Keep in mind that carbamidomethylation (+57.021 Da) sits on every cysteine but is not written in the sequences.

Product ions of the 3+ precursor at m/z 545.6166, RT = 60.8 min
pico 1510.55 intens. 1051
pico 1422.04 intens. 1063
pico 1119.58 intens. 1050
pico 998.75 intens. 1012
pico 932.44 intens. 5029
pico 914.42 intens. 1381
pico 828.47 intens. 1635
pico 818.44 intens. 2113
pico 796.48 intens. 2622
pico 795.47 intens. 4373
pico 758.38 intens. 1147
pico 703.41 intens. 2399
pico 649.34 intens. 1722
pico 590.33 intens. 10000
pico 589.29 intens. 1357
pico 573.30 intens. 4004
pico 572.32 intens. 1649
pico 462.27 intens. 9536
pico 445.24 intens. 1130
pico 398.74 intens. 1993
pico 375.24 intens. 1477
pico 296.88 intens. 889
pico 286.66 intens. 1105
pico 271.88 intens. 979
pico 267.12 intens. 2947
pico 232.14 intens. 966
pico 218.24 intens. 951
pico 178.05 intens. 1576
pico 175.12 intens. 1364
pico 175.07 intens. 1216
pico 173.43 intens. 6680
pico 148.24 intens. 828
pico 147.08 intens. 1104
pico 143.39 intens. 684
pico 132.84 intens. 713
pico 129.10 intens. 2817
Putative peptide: SSLKQDGTDLQSSLR
Confidence: 0.99
Modified residues: none
Chemical formula: C66H115N21O27
Theoretical neutral mass: 1633.8271 Da
Precursor error: +0.5 ppm
Bond coverage: 7 of 14
Observed mass: 1633.828 Da
Annotation:
pico 1510.55 intens. 1051 unknown
pico 1422.04 intens. 1063 unknown
pico 1119.58 intens. 1050 unknown
pico 998.75 intens. 1012 unknown
pico 932.44 intens. 5029 b9
pico 914.42 intens. 1381 b9-H2O
pico 828.47 intens. 1635 unknown
pico 818.44 intens. 2113 y7
pico 796.48 intens. 2622 unknown
pico 795.47 intens. 4373 unknown
pico 758.38 intens. 1147 unknown
pico 703.41 intens. 2399 y6
pico 649.34 intens. 1722 unknown
pico 590.33 intens. 10000 y5
pico 589.29 intens. 1357 unknown
pico 573.30 intens. 4004 y5-NH3
pico 572.32 intens. 1649 y5-H2O
pico 462.27 intens. 9536 y4
pico 445.24 intens. 1130 y4-NH3
pico 398.74 intens. 1993 unknown
pico 375.24 intens. 1477 y3
pico 296.88 intens. 889 unknown
pico 286.66 intens. 1105 y5-H2O 2+
pico 271.88 intens. 979 unknown
pico 267.12 intens. 2947 unknown
pico 232.14 intens. 966 unknown
pico 218.24 intens. 951 unknown
pico 178.05 intens. 1576 unknown
pico 175.12 intens. 1364 y1
pico 175.07 intens. 1216 b2
pico 173.43 intens. 6680 unknown
pico 148.24 intens. 828 unknown
pico 147.08 intens. 1104 a2
pico 143.39 intens. 684 unknown
pico 132.84 intens. 713 unknown
pico 129.10 intens. 2817 unknown

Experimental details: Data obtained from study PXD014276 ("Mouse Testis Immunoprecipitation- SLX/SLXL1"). Taxon: Mus musculus. Experimental condition: material: testis lysate; treatment: SLX/SLXL1 antibody immunoprecipitation. Digestion protease: trypsin. The peptide ions were fragmented by HCD.